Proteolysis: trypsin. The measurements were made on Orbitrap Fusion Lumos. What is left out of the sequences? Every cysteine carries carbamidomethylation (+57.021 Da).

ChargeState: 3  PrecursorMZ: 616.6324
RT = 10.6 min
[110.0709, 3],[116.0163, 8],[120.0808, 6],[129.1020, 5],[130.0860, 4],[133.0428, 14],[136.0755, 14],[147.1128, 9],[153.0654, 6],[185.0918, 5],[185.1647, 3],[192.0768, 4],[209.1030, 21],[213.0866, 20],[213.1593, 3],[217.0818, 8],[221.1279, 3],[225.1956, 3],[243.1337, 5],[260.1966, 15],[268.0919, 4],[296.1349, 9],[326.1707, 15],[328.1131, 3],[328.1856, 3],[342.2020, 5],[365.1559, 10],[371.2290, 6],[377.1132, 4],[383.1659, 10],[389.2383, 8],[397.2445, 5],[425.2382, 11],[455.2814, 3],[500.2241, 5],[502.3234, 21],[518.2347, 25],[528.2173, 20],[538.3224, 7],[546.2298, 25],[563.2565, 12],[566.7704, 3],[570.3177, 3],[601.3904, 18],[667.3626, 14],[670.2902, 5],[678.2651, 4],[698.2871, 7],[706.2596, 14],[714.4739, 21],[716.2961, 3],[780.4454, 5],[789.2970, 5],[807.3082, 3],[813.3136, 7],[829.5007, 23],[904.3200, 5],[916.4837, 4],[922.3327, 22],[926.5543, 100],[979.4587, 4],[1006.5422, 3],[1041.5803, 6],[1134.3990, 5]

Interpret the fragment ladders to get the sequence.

Given a precursor m/z of 616.6324 and a charge of 3+, the neutral mass equals 1846.875 Da.

Here is the y series, read from the C-terminus and starting from water plus a proton (19.018):
y1 147.1128: +128.0950 = K
y2 260.1966: +113.0838 = L/I
y3 389.2383: +129.0417 = E
y4 502.3234: +113.0851 = L/I
y5 601.3904: +99.0670 = V
y6 714.4739: +113.0835 = L/I
y7 829.5007: +115.0268 = D
y8 926.5543: +97.0536 = P
y9 1041.5803: +115.0260 = D
Whole peptide (MH+) minus the last y ion: 806.30 = a gap, not read here

The b ladder begins at 1.007 (a proton) and is read from the N-terminus:
b2 209.1030: +208.0957 = tentatively A + H, order unknown
b3 296.1349: +87.0319 = S
b4 383.1659: +87.0310 = S
b5 546.2298: +163.0639 = Y
b6 706.2596: +160.0298 = C(+57.02)
b7 807.3082: +101.0486 = T
b8 922.3327: +115.0245 = D

Putting the steps together: [208.0957 Da]SSYCTDPDLVLELK. This is not a full sequence. I and L are not distinguished.

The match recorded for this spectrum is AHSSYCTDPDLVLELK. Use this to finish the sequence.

- AH: calculated 208.096, observed 208.0957
The peptide's calculated mass is 1846.877 Da.

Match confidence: very high
Annotation: 110.0709 imm(H), 129.1020 y1-H2O, 130.0860 y1-NH3, 133.0428 imm(C(cam)), 136.0755 imm(Y), 147.1128 y1, 185.0918 internal-DP-CO, 185.1647 internal-LV-CO, 209.1030 b2, 213.0866 internal-DP, 213.1593 internal-LV, 217.0818 internal-TD, 243.1337 internal-LE, 260.1966 y2, 296.1349 b3, 326.1707 internal-PDL, 328.1131 internal-DPD, 328.1856 internal-DLV, 342.2020 internal-VLE, 365.1559 b4-H2O, 371.2290 y3-H2O, 377.1132 internal-CTD, 383.1659 b4, 389.2383 y3, 425.2382 internal-PDLV, 502.3234 y4, 518.2347 a5, 528.2173 b5-H2O, 538.3224 internal-PDLVL, 546.2298 b5, 601.3904 y5, 667.3626 internal-PDLVLE, 678.2651 a6, 706.2596 b6, 714.4739 y6, 789.2970 b7-H2O, 807.3082 b7, 829.5007 y7, 904.3200 b8-H2O, 922.3327 b8, 926.5543 y8, 1041.5803 y9